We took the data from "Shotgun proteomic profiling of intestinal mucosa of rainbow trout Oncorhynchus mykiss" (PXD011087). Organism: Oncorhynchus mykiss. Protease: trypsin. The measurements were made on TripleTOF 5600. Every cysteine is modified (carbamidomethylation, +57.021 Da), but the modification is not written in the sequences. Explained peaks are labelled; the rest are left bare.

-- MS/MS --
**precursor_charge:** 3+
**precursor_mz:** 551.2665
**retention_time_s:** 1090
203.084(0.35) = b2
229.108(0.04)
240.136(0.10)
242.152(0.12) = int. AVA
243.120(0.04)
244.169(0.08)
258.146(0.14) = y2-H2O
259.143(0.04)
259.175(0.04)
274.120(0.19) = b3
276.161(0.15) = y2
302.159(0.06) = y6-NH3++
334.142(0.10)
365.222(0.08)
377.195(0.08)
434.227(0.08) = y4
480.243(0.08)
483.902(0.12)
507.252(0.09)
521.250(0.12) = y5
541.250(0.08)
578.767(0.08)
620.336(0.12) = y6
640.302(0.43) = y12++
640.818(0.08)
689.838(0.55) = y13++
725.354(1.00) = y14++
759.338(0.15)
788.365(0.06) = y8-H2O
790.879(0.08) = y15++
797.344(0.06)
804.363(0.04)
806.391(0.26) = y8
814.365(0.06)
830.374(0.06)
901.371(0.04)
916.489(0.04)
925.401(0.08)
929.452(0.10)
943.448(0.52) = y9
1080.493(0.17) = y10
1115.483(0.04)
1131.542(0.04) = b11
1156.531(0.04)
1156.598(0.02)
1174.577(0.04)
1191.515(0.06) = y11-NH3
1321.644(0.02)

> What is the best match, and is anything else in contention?
AMAVAQHHDAVSGTEK, probability 0.99

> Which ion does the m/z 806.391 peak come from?
m/z 806.391 is due to y8, that is, the last 8 residues (DAVSGTEK), charge 1+.

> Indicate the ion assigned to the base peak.
For m/z 725.354, the assignment is y14++: the last 14 residues (AVAQHHDAVSGTEK), charge 2+.

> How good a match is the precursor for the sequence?
-0.4 ppm, based on a calculated m/z of 551.2667.

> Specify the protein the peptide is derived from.
Alpha-mannosidase (A0A8K9XFF0), residues 442 to 457; the same sequence is also encoded elsewhere (other genes: 11).